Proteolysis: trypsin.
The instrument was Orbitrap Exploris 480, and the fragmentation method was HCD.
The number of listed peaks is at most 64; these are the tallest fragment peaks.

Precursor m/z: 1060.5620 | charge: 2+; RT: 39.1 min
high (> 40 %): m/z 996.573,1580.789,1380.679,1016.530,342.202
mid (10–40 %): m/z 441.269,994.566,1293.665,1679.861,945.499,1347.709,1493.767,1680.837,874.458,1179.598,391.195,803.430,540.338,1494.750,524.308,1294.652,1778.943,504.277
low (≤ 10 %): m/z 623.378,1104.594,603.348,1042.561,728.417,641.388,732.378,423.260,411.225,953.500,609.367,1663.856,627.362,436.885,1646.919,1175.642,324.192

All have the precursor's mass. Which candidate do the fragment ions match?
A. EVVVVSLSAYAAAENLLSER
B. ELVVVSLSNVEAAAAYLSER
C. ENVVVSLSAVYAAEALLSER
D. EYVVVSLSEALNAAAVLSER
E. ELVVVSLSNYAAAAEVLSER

Choice E (ELVVVSLSNYAAAAEVLSER). Count the b and y ions that match: 2 for A, 13 for B, 2 for C, 3 for D and 20 for E.

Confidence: 99%
Marked peaks:
| m/z | ion |
|---|---|
| 1580.789 | y15 |
| 1380.679 | y13 |
| 1016.530 | y10 |
| 342.202 | b3 |
| 441.269 | b4 |
| 1679.861 | y16 |
| 945.499 | y9 |
| 1493.767 | y14 |
| 874.458 | y8 |
| 1179.598 | y11 |
| 391.195 | y3 |
| 803.430 | y7 |
| 540.338 | b5 |
| 1778.943 | y17 |
| 504.277 | y4 |
| 1104.594 | b10 |
| 603.348 | y5 |
| 732.378 | y6 |
| 423.260 | b4-H2O |
| 609.367 | b6-H2O |
| 627.362 | b6 |
| 1175.642 | b11 |
| 324.192 | b3-H2O |